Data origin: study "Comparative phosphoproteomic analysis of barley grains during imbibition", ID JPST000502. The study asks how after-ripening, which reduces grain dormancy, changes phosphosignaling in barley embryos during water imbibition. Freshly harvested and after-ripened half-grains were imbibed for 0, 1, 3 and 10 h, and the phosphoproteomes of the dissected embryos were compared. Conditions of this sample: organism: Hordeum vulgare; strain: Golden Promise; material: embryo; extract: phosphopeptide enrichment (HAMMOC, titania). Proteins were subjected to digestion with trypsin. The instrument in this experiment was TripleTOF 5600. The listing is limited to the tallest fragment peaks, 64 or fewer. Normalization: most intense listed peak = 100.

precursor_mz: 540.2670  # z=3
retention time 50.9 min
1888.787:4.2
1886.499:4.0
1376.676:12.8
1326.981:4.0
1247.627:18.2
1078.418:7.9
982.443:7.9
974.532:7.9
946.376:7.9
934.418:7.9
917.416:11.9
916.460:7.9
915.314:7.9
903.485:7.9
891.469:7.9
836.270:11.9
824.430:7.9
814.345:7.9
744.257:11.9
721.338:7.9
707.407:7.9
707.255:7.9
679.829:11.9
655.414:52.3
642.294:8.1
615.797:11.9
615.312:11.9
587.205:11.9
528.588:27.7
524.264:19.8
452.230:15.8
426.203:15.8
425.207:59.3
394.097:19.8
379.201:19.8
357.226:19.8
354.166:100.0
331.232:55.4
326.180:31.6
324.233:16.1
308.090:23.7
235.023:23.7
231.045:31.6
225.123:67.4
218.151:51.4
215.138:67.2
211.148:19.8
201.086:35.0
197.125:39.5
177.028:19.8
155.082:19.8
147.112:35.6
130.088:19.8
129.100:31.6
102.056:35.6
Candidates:
- ELEALC(+305.07)NPIIAK (very likely)
Modified residues: glutathionylation on C6 | Molecular formula: C68H115N17O24S2 | Theoretical neutral mass: 1617.7742 Da | Mass error: +3.0 ppm | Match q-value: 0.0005 | Observed mass: 1617.779 Da | Order not fixed by the main ion series: E1-L2, A4-C6, P8-I9
Fragment matches:
ion	m/z
b3-H2O	354.166
b2-H2O	225.123
a2	215.138
b4-H2O	425.207
y3	331.232
y6	655.414
y2	218.151
a1	102.056
y1	147.112
internal-EA	201.086
y1-NH3	130.088
y9	1247.627
y10	1376.676
y9-NH3++	615.797
y10-H2O++	679.829
b6-H2O	946.376
b7	1078.418